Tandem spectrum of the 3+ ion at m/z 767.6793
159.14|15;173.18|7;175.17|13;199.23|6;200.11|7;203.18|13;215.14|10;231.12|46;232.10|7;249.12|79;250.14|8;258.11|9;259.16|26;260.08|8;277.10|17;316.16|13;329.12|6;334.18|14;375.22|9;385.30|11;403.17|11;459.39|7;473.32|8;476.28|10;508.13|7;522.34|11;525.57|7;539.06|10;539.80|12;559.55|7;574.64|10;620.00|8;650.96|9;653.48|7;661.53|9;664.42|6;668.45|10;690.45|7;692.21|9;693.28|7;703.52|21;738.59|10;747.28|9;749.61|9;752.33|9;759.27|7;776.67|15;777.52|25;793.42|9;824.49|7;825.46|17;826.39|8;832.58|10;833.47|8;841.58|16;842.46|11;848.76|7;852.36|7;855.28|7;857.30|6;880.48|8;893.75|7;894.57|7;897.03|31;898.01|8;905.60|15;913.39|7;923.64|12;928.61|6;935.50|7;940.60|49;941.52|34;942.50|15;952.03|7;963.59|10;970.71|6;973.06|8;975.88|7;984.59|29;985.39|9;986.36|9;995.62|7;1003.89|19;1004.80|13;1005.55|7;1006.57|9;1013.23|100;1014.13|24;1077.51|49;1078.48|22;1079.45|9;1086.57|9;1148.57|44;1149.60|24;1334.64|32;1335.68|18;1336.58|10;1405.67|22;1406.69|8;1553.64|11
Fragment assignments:
y1 +R	175.17
y4 +YAI	522.34
y7 +SSE	825.46
y8 +D	940.60
y9 +H	1077.51
y10 +A	1148.57
y11 +W	1334.64
y12 +A	1405.67
y12++	703.52
y14++ +EF	841.58
y15++ +Q	905.60
y17++ +SA	984.59
y18++ +G	1013.23
y19++ +F	1086.57
b2 +[+42.0106]-SF	277.10
b3 +G	334.18
y14-H2O++	832.58
b2-H2O	259.16
b3-H2O	316.16
b4-H2O	403.17
a2	249.12
immonium W	159.14
y7 iso1	826.39
y8 iso1	941.52
y9 iso1	1078.48
y10 iso1	1149.60
y11 iso1	1335.68
y12 iso1	1406.69
Hits:
1. [+42.0106]-SFGSAQEFAWAHDSSEYAIR	75%

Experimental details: Organisms in this study: Homo sapiens and Mus musculus. Experimental condition: extract: in-gel tryptic digest. Proteolysis: trypsin. For these measurements the instrument was Orbitrap Fusion Lumos and fragmentation was done by HCD. Fragments were measured at unit resolution, so match them within 0.5 m/z.